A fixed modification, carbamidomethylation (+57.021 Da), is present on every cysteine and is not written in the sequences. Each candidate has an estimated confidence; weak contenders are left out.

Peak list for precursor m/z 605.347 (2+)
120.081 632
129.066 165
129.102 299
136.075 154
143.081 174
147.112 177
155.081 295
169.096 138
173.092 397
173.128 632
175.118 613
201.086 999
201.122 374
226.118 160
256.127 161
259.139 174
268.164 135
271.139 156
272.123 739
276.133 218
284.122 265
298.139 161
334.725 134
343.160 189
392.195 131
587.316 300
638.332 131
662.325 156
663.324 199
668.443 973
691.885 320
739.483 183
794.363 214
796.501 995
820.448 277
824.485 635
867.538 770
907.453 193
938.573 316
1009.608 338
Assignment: AEAAAGAPGIILR 0.99
Molecular formula: C53H92N16O16
Backbone bonds with an ion: 7 of 12
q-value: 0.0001
Taxon: Mus musculus
Residues whose order the peaks leave open: A1-E2, P8-L12
Matched peaks: 129.066 is internal AG, 143.081 is internal AA, 155.081 is internal PG, 169.096 is internal AP, 173.092 is a2, 175.118 is y1, 201.086 is b2, 226.118 is internal GAP, 268.164 is internal PGI, 271.139 is internal AAAG, 272.123 is b3, 334.725 is y6 2+, 343.160 is b4, 668.443 is y6, 739.483 is y7, 796.501 is y8, 867.538 is y9, 938.573 is y10, 1009.608 is y11

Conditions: The biological material was derived from Mus musculus. The sample: material: male germ cells; fraction: fraction 3. Digest: trypsin. The peptide ions were fragmented by HCD; the mass spectrometer was Q Exactive HF.